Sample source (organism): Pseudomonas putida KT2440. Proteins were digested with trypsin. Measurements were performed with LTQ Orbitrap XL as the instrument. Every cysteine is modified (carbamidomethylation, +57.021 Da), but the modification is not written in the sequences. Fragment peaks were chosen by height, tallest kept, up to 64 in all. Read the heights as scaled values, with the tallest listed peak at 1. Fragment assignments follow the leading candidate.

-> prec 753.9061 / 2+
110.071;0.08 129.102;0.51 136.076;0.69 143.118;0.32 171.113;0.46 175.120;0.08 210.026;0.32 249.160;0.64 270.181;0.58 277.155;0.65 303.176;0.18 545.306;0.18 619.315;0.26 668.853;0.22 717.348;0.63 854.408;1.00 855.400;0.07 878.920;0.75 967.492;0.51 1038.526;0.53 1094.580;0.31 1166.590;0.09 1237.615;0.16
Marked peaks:
ion	m/z
y7+	854.408
y6+	717.348
b3+	270.181
y9+	1038.526
y8+	967.492
b2+	171.113
a2+	143.118
y11++	619.315
y12++	668.853
y2+	303.176
y4+	545.306
y11+	1237.615
y10+	1166.590
y1+	175.120
immonium H	110.071
Possible identities:
* GIVAQALHGDLEQR (confident)
Modified residues: none
Calculated monoisotopic mass: 1505.7950 Da
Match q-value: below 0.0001
From protein: ATP-dependent RNA helicase, specific for 23S rRNA (dbpA, Q88D75)
Protein's organism: Pseudomonas putida
Measured neutral mass: 1505.798 Da